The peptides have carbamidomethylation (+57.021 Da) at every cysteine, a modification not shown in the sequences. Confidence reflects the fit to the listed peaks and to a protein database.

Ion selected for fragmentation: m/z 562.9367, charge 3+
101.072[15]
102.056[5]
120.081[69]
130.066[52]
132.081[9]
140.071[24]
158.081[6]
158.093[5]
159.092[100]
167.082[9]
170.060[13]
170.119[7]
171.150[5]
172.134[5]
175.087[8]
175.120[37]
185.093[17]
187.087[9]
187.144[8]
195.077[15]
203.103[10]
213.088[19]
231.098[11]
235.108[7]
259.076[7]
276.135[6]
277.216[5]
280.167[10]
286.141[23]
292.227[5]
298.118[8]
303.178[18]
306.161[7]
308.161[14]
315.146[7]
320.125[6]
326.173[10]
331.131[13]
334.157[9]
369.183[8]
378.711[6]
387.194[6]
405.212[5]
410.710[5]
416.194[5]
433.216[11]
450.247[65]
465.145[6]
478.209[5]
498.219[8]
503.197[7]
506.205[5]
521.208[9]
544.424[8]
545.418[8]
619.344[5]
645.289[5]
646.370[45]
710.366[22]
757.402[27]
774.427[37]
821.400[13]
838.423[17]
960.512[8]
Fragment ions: {"y1+": 175.120, "y2+": 303.178, "y3+": 450.247, "y5+": 710.366, "y6+": 838.423, "b2+": 231.098, "y1-NH3+": 158.093, "y3-NH3+": 433.216, "y5-CH4SO+": 646.370, "y6-CH4SO+": 774.427, "y6-NH3+": 821.400, "y7-CH4SO+": 960.512, "b2-H2O+": 213.088, "b3-H2O+": 326.173, "b5-H2O+": 498.219, "b6-H2O+": 645.289, "a1+": 102.056, "a2+": 203.103, "FQ internal": 276.135, "IGD internal": 286.141, "FW-CO internal": 306.161, "WQ internal": 315.146, "GDF internal": 320.125, "FW internal": 334.157, "GDFW internal": 506.205, "immonium Q": 101.072, "immonium F": 120.081, "immonium W": 159.092}
Candidate sequences:
* ETIGDFWQM[Oxidation]IFQR, 0.99
Mods: oxidation on M9
Calculated monoisotopic mass: 1685.7872 Da
Mass error: +0.6 ppm
Matched intensity: 62%
From protein: Receptor-type tyrosine-protein phosphatase C (PTPRC, P08575)
Observed mass: 1685.788 Da

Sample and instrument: The analysed material came from Homo sapiens. Proteins were cut into peptides with trypsin. Fragmentation was carried out by HCD.